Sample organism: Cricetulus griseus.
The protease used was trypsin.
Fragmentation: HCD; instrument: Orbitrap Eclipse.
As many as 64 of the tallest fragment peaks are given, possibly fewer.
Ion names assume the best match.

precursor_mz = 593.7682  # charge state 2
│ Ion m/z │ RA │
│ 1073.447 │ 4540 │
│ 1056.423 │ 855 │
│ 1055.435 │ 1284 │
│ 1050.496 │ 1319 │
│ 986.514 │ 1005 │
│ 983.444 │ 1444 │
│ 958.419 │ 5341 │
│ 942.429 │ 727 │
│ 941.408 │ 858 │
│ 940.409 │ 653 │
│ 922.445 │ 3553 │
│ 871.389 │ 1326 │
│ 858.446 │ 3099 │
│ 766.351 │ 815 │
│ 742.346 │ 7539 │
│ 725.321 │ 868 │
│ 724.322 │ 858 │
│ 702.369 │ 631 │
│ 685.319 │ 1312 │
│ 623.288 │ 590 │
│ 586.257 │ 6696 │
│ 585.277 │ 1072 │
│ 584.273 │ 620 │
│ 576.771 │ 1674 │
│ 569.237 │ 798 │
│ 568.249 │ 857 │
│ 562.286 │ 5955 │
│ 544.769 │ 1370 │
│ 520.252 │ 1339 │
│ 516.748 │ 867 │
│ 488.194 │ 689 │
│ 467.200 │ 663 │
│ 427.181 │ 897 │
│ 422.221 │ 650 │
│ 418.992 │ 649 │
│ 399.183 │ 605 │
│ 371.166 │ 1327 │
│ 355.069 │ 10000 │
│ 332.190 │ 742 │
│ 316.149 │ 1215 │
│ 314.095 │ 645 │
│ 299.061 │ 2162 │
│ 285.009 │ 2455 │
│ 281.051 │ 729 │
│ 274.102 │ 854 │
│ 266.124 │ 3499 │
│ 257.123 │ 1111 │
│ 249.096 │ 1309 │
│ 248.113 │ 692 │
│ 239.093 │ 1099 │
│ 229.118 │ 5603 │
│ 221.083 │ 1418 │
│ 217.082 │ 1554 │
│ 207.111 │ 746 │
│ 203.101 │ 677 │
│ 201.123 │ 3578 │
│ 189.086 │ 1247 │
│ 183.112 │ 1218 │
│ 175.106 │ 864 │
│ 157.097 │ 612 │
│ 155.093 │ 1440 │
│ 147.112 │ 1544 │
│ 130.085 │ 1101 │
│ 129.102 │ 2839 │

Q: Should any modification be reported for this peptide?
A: No modifications to list.

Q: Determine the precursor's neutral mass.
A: Taking the proton mass 1.00728 off the m/z and then multiplying by 2 gives 1185.522 Da.

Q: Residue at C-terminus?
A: Threonine (T)

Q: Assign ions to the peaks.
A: 257.123 = y2, 371.166 = y3, 586.257 = y5, 685.319 = y6, 742.346 = y7, 871.389 = y8, 958.419 = y9, 1073.447 = y10, 229.118 = b2, 316.149 = b3, 568.249 = y5-18, 725.321 = y7-17, 940.409 = y9-18, 1055.435 = y10-18, 1056.423 = y10-17, 427.181 = b4-18, 201.123 = a2, 129.102 = int GV-28, 157.097 = int GV, 189.086 = int SE-28, 217.082 = int SE, 274.102 = int SEG, 467.200 = int SQNH

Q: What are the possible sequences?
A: IDSEGVSQNHT (confidence 99%)

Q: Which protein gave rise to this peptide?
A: Peroxisomal multifunctional enzyme type 2 (H671_2g5588, A0A061IM51), residues 302 to 312 (shared; other genes: 2).